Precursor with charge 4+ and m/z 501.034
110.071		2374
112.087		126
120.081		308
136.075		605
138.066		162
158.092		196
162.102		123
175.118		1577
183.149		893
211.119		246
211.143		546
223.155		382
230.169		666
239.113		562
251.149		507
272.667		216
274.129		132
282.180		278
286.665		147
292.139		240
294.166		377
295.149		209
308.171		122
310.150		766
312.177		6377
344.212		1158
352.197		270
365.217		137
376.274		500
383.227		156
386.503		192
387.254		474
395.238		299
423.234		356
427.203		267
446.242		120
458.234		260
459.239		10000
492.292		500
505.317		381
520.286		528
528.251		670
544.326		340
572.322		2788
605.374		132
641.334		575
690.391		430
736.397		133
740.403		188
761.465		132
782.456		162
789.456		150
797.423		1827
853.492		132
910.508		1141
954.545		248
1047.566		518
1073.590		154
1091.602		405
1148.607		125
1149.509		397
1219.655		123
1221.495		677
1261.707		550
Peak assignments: y1 +R = 175.118, y2 +H = 312.177, y3 +D = 427.203, y4 +T = 528.251, y5 +L = 641.334, y6 +V = 740.403, y7 +G = 797.423, y8 +L = 910.508, y9 +H = 1047.566, y10 +T = 1148.607, y11 +A = 1219.655, b1 +(+229.16)-N = 344.212, b2 +D = 459.239, b3 +L = 572.322, b5 +PL = 782.456, b6 +A = 853.492, b7 +T = 954.545, b8 +H = 1091.602, b10 +LG = 1261.707, y1-NH3 = 158.092, y2-H2O = 294.166, y2-NH3 = 295.149, b8-H2O = 1073.590, a3 = 544.326, internal LP-CO = 183.149, internal TH-CO = 211.119, internal LP = 211.143, internal HL-CO = 223.155, internal TH = 239.113, internal HL = 251.149, internal PLA = 282.180, internal ATH-H2O = 292.139, internal HLG = 308.171, internal ATH = 310.150, internal THL = 352.197, internal PLAT = 383.227, internal LATH = 423.234, internal PLATH = 520.286, immonium H = 110.071, immonium R-NH3 = 112.087, cleaved tag = 230.169
Leading candidate: (+229.16)-NDLPLATHLGVLTDHR
Match probability: 99%
PTMs: a TMT 6/10/11-plex tag on the N-terminus
Molecular formula: C85[13C]4H146N25[15N]O26
Intensity explained: 86%
Source protein: Small monomeric GTPase (NEMVEDRAFT_v1g119290, A7SI58)
Location: 112-127
Organism: Nematostella vectensis
Neutral mass: 2000.107 Da
Order taken from the database: P4-L5

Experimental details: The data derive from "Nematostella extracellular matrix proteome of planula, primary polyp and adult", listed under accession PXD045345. The sample under study is from Nematostella vectensis. The peptides result from digestion with trypsin. Run on Q Exactive.